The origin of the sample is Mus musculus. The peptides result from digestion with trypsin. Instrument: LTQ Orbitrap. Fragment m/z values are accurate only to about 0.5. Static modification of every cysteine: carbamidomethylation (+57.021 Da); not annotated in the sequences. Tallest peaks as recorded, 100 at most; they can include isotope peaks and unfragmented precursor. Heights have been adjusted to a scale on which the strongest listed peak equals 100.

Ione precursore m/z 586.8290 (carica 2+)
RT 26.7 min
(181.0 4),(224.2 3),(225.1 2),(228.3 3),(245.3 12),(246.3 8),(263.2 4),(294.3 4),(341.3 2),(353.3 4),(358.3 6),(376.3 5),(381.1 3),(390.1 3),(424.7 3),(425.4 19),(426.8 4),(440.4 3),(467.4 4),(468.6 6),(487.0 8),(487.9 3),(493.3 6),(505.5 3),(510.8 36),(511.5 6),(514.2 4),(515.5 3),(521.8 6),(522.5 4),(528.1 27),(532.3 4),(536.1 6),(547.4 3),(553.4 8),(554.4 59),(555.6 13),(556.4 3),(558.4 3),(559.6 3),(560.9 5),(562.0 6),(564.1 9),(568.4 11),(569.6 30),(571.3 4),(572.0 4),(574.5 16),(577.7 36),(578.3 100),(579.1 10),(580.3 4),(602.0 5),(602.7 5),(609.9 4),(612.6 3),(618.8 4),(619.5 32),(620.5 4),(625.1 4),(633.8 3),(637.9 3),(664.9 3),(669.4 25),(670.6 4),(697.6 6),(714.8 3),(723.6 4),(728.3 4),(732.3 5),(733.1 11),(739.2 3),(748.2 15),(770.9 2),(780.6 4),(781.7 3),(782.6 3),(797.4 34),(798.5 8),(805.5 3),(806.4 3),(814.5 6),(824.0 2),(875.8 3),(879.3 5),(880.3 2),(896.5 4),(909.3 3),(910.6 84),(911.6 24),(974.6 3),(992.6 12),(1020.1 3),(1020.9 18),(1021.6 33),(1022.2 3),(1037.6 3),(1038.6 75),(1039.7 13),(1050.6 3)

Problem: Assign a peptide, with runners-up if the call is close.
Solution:
- K(+6.02)QLQDEMLR(+6.02) (99%)

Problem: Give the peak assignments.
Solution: 245.3: b2-H2O, 263.2: b2, 294.3: y2, 358.3: b3-H2O, 376.3: b3, 425.4: y3, 554.4: y4, 577.7: p-H2O 2+, 619.5: b5, 620.5: b5 isotope, 669.4: y5, 670.6: y5 isotope, 797.4: y6, 798.5: y6 isotope, 910.6: y7, 911.6: y7 isotope, 974.6: b8-H2O, 992.6: b8, 1021.6: y8-NH3, 1038.6: y8, 1039.7: y8 isotope

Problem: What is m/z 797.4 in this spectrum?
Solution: That's y6 at m/z 797.4, in other words the last 6 residues (QDEMLR), charge 1+.

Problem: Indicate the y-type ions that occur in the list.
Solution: y2, y3, y4, y5, y6, y7 and y8.